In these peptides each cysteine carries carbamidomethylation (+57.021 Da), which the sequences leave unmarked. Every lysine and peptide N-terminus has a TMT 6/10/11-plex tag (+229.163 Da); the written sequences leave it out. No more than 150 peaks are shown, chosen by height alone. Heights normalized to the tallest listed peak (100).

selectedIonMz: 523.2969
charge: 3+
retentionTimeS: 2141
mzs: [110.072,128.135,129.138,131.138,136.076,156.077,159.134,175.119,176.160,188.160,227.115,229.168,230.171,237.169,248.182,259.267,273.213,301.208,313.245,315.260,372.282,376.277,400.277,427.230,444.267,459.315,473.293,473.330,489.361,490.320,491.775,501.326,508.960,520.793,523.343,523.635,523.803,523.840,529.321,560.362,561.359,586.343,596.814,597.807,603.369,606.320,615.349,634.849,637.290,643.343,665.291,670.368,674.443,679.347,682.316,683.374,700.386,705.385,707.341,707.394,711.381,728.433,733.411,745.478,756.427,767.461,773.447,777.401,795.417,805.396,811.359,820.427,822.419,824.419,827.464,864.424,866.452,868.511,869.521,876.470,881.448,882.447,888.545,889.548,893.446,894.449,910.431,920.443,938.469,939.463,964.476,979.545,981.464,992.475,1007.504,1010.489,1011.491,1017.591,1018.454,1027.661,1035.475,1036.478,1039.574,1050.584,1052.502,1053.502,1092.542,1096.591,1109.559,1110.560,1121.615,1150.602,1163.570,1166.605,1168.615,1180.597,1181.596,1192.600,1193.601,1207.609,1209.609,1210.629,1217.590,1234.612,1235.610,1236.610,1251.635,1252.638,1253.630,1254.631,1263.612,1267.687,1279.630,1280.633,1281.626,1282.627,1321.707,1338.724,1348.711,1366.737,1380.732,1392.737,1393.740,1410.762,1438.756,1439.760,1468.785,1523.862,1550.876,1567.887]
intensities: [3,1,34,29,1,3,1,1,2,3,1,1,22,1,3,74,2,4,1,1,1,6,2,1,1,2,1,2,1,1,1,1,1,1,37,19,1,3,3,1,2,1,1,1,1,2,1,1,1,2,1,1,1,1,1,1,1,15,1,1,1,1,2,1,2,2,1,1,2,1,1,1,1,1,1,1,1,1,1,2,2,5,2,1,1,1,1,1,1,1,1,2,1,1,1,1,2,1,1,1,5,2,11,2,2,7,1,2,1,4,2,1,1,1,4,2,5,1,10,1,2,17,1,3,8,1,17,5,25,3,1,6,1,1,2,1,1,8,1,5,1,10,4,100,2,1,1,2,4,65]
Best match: not identified

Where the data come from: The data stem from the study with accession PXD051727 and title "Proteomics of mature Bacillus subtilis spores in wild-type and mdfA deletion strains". The material is from Bacillus subtilis PY79. The sample: strain: PY79; material: mature spores; extract: high pH reversed-phase peptide fraction; fraction: 4. Protease for the digest: trypsin. The spectra were recorded on Orbitrap Fusion.